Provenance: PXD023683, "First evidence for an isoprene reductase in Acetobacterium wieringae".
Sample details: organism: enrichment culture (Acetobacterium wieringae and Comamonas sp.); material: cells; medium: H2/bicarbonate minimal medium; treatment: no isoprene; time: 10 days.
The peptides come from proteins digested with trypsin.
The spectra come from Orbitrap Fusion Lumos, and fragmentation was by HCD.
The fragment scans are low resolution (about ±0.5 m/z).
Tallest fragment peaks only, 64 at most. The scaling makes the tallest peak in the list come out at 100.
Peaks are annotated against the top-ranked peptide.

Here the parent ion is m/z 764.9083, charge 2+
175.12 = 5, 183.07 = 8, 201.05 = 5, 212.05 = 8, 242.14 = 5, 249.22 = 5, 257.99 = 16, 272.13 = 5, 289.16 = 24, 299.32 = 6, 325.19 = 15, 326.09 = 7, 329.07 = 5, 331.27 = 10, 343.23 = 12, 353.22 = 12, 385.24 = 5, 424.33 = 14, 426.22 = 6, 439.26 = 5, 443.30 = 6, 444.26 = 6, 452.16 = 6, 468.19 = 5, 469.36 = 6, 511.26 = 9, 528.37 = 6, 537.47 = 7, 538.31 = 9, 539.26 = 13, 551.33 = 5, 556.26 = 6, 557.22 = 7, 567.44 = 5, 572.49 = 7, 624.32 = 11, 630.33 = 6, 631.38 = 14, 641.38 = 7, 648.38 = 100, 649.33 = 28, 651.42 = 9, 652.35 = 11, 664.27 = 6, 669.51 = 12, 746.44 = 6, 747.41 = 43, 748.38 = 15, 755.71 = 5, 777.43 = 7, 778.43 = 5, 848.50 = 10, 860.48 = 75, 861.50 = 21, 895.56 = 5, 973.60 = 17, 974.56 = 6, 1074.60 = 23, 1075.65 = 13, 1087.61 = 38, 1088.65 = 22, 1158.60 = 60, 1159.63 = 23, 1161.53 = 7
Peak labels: y1 (175.12), y2 (289.16), y4 (551.33), y5 (648.38), y6 (747.41), y7 (860.48), y8 (973.60), y9 (1087.61), y10 (1158.60), b2 (201.05), b3 (257.99), b6 (556.26), b7 (669.51), y2-NH3 (272.13), y5-H2O (630.33), y5-NH3 (631.38), b2-H2O (183.07), b4-H2O (353.22), b5-H2O (424.33), b6-H2O (538.31), b6-NH3 (539.26), b7-H2O (651.42), b7-NH3 (652.35), a4 (343.23), a6 (528.37), a7 (641.38), y5 M+1 (649.33), y6 M+1 (748.38), y7 M+1 (861.50), y8 M+1 (974.56), y9 M+1 (1088.65), y10 M+1 (1159.63)
Top candidate: EAGIANILVPFDNR - confident
Mods: none
Elemental formula: C68H109N19O21
Error: -1.6 ppm
Bonds covered: 11 of 13
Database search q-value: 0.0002
Precursor neutral mass: 1527.802 Da